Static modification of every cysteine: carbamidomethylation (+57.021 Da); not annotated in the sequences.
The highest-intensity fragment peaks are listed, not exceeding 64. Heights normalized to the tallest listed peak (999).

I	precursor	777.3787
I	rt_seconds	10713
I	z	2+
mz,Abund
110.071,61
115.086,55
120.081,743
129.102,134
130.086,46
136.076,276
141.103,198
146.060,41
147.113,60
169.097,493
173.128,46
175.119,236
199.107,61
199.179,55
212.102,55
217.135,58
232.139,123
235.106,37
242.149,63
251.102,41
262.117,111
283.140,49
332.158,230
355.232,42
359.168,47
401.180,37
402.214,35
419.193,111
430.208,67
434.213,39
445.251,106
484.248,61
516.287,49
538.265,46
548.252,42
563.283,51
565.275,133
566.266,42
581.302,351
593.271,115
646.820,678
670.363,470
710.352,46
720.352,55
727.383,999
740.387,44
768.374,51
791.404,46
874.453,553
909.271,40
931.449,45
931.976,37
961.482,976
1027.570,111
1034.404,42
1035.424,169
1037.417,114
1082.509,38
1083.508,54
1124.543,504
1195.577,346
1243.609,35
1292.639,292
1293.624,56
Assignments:
175.119 y1
232.139 y2
445.251 y4
516.287 y5
670.363 y7
727.383 y8
874.453 y9
961.482 y10
1124.543 y11
1195.577 y12
1292.639 y13
646.820 y13(2+)
720.352 y14(2+)
262.117 b3
359.168 b4
430.208 b5
593.271 b6
710.352 y8-17
402.214 a5
565.275 a6
768.374 parent-18(2+)
141.103 internal PA-28
169.097 internal PA
212.102 internal GPG
235.106 internal AY
251.102 internal YS
283.140 internal GPGA
332.158 internal PAY
419.193 internal PAYS
120.081 imm F
136.076 imm Y
Best candidate: GGFPAYSFGPGANVGR
ID confidence: secure
Molecular formula: C71H100N20O20
Bonds covered: 12 of 15
Species: Homo sapiens
Precursor neutral mass: 1552.743 Da
Order not fixed by the main ion series: P10-G11, N13-V14

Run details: The sample analysed here came from Homo sapiens. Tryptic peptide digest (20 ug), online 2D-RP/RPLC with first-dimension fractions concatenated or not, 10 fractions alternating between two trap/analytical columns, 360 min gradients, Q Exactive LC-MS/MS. Fragmentation was done with HCD.